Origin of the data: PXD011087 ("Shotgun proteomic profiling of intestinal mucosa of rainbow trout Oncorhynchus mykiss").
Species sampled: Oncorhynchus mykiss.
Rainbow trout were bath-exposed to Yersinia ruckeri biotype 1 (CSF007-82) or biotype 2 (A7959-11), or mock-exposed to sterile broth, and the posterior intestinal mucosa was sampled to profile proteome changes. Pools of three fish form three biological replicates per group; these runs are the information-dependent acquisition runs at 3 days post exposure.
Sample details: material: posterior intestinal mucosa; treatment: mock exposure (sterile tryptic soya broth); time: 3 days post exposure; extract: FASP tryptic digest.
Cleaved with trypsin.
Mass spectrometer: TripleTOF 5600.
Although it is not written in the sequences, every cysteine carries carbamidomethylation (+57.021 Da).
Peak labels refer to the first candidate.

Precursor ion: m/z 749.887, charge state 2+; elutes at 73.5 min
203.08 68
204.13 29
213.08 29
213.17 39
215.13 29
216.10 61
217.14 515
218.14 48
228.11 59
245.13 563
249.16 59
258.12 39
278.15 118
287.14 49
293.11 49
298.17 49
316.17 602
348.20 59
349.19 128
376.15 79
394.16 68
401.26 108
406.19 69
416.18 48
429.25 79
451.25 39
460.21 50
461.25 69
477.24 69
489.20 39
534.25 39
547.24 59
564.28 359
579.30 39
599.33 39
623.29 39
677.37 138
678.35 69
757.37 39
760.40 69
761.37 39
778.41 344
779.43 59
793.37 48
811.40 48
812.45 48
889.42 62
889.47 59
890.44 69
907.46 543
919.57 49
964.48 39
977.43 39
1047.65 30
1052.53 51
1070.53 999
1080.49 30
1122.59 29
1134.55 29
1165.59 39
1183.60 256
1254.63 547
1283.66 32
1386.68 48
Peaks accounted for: 216.10 [int. SQ] | 217.14 [a2] | 245.13 [b2] | 278.15 [y2] | 287.14 [int. SQA] | 293.11 [int. YE] | 316.17 [b3] | 349.19 [y3] | 394.16 [int. YET] | 401.26 [a4] | 429.25 [b4] | 460.21 [y4-NH3] | 477.24 [y4] | 564.28 [y5] | 677.37 [y6] | 760.40 [y7-H2O] | 778.41 [y7] | 890.44 [y8-NH3] | 907.46 [y8] | 1070.53 [y9] | 1165.59 [y10-H2O] | 1183.60 [y10] | 1254.63 [y11]
Matches: {"LMALYETISQAMK": "99%"}
Calculated monoisotopic mass: 1497.7571 Da
Matched intensity: 75%
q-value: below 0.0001
From protein: Apolipoprotein A-I-2 (O57524)
Residues whose order the peaks leave open: L1-M2, M12-K13